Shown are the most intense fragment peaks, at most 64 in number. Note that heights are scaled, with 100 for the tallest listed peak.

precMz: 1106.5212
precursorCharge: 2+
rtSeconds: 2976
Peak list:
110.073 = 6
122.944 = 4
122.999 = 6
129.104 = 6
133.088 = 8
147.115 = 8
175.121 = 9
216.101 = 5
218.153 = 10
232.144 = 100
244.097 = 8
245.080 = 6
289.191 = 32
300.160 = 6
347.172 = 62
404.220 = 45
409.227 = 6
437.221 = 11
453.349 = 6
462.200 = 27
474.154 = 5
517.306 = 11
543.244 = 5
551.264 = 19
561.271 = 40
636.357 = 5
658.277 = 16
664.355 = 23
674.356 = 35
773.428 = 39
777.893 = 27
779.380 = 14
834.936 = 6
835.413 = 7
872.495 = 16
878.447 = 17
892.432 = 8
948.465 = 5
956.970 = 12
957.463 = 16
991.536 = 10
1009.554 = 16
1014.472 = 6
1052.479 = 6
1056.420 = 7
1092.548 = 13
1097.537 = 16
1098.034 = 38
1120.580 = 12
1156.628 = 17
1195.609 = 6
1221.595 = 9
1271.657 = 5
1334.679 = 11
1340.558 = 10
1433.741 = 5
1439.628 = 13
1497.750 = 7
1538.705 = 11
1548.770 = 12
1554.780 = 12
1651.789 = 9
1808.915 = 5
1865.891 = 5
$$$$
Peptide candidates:
1) LADENDGPEDFHVVIVDN(+0.98)GR, probability 0.99
Monoisotopic mass: 2211.0080 Da | Mass error: +9.0 ppm | Explained intensity: 58% | Bonds covered: 17 of 19 | Species: Brochothrix thermosphacta | Order not shown by the fragments: L1-A2, P8-E9
Interpreted peaks:
  175.121 y_1+
  232.144 y_2+
  347.172 y_3+
  462.200 y_4+
  561.271 y_5+
  674.356 y_6+
  773.428 y_7+
  872.495 y_8+
  1009.554 y_9+
  1156.628 y_10+
  1271.657 y_11+
  1497.750 y_13+
  1554.780 y_14+
  777.893 y_14++
  835.413 y_15++
  892.432 y_16++
  1014.472 y_18++
  300.160 b_3+
  543.244 b_5+
  658.277 b_6+
  1056.420 b_10+
  1340.558 b_12+
  1439.628 b_13+
  1538.705 b_14+
  1651.789 b_15+
  1865.891 b_17+
  991.536 y_9-H2O+
  216.101 int EN-CO
  244.097 int EN
  245.080 int DE
  474.154 int DEND
  110.073 imm(H)

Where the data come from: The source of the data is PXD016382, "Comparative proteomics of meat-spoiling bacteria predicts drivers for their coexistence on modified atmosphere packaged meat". Proteins were cut into peptides with trypsin. Acquisition details: instrument Q Exactive HF-X, fragmentation HCD.